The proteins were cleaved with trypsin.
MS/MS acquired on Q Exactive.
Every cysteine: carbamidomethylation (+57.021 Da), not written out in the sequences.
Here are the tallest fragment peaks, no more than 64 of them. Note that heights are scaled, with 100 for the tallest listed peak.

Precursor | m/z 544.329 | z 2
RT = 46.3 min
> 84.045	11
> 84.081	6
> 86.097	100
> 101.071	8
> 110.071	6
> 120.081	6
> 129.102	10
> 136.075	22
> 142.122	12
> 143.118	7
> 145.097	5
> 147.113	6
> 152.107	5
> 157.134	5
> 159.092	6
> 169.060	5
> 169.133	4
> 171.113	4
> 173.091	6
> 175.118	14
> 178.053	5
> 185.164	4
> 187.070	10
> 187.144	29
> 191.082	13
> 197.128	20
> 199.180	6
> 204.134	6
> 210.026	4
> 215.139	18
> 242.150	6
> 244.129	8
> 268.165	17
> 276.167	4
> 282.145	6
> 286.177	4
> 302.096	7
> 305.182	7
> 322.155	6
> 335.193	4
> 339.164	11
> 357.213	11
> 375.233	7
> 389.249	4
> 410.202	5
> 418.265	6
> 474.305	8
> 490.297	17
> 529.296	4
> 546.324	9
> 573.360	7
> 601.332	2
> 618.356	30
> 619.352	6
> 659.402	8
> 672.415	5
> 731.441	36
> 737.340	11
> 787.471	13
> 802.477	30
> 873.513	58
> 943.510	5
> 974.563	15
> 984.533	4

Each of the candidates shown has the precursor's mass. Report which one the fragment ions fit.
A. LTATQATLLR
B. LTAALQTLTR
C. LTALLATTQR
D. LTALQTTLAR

B, which is LTAALQTLTR. In terms of matched b and y ions, the counts are 6 for A, 12 for B, 6 for C and 6 for D.

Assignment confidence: 99%
Peak annotations:
84.05	imm(Q-NH3)
86.10	imm(L/I)
101.07	imm(Q)
145.10	TA-CO internal
173.09	TA internal
175.12	y1+
187.14	a2+
197.13	b2-H2O+
215.14	b2+
242.15	LQ internal
244.13	TAA internal
268.17	b3-H2O+
276.17	y2+
286.18	b3+
357.21	b4+
389.25	y3+
490.30	y4+
601.33	y5-NH3+
618.36	y5+
731.44	y6+
802.48	y7+
873.51	y8+
974.56	y9+